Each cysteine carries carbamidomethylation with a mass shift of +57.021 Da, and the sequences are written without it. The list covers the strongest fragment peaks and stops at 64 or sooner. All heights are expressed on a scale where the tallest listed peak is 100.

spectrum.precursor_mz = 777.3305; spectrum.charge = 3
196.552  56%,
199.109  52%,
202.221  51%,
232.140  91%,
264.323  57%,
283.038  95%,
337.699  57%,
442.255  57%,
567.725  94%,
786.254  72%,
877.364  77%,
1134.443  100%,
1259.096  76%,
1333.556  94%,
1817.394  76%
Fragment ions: 232.140 (y(2) +GR) | 877.364 (y(8)) | 1134.443 (y(10) +PC) | 567.725 (y(10)(2+))
Candidates:
1. (ac)-SADDLNPAATPTPCEDTQGDGR 0.60
Precursor neutral mass: 2328.970 Da

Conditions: Sample source (organism): Sparus aurata. Label-free shotgun proteomics of gilthead seabream liver to characterise the hepatic stress response. Three separate trials (overcrowding, repeated net handling with air exposure, and hypoxia) each compared a control group with a challenged group in triplicate tanks, with two fish sampled per tank. Experimental condition: material: liver; trial: net handling; time: 45 days. Protease: trypsin. The experiment used Q Exactive as its mass spectrometer.